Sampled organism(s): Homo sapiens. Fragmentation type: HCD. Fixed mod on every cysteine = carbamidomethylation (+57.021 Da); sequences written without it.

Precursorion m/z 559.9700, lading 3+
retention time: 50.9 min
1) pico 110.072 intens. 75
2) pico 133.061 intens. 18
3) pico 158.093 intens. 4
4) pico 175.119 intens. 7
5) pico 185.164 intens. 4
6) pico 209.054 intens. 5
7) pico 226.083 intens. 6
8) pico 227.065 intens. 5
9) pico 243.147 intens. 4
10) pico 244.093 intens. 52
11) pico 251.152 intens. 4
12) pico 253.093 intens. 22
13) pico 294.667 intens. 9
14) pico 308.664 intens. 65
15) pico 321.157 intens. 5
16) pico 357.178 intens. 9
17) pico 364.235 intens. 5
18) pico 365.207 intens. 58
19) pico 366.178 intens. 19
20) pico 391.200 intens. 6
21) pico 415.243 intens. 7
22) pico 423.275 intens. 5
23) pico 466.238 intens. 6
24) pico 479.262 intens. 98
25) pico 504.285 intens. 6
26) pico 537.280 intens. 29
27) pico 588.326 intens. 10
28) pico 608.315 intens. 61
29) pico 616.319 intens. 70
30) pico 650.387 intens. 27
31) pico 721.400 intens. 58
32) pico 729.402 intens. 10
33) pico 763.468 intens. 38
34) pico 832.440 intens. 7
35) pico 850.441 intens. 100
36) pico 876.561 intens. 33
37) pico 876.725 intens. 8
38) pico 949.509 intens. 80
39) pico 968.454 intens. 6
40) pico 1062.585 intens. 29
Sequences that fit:
- HDILHLVELAAQYR (90%)
PTMs: none | Error: -6.9 ppm | Cleavages seen: 11 of 13 | Protein match: 8-oxo-dGDP phosphatase NUDT18 (NUDT18, Q6ZVK8) | Protein positions: 157-170 | Protein's organism: Homo sapiens | Measured neutral mass: 1676.888 Da | Order not shown by the fragments: H1-D2, Q12-Y13
Ion assignments: y1 175.119, y3 466.238, y4 537.280, y5 608.315, y6 721.400, y7 850.441, y8 949.509, y9 1062.585, b2 253.093, b3 366.178, b4 479.262, b5 616.319, b5++ 308.664, b6 729.402, b6++ 365.207, y1-NH3 158.093, y2-NH3 321.157, y7-H2O 832.440, a5 588.326, LH internal 251.152, ILH internal 364.235, H immonium 110.072